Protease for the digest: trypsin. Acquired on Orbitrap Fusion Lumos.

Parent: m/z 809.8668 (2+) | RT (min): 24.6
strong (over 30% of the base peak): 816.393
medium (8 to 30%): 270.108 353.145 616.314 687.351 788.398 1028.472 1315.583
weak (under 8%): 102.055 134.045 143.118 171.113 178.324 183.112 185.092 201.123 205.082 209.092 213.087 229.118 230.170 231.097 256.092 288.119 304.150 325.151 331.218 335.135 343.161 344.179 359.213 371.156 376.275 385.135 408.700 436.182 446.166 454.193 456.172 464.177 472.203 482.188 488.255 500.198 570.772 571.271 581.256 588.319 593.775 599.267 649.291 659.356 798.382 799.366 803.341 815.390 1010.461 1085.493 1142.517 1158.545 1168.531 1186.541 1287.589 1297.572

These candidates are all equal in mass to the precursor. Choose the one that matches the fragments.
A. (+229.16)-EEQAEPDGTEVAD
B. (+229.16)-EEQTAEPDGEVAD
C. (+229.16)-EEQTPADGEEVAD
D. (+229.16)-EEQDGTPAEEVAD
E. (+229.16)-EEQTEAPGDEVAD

A
Matched b and y ions by option: 13 for A, 9 for B, 8 for C, 8 for D and 8 for E.

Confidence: firm, 99%
Explained peaks:
* 134.045 = y(1)
* 205.082 = y(2)
* 304.150 = y(3)
* 803.341 = y(8)
* 359.213 = b(1)
* 488.255 = b(2)
* 616.314 = b(3)
* 687.351 = b(4)
* 816.393 = b(5)
* 1028.472 = b(7)
* 1085.493 = b(8)
* 1186.541 = b(9)
* 1315.583 = b(10)
* 798.382 = b(5)-H2O
* 799.366 = b(5)-NH3
* 1010.461 = b(7)-H2O
* 1168.531 = b(9)-H2O
* 1297.572 = b(10)-H2O
* 331.218 = a(1)
* 588.319 = a(3)
* 659.356 = a(4)
* 788.398 = a(5)
* 1158.545 = a(9)
* 1287.589 = a(10)
* 143.118 = internal VA-CO
* 171.113 = internal VA
* 185.092 = internal PD-CO
* 201.123 = internal EV-CO
* 213.087 = internal PD
* 229.118 = internal EV
* 231.097 = internal TE
* 270.108 = internal PDG
* 288.119 = internal GTE
* 371.156 = internal PDGT
* 500.198 = internal PDGTE
* 599.267 = internal PDGTEV
* 102.055 = imm. E
* 230.170 = intact tag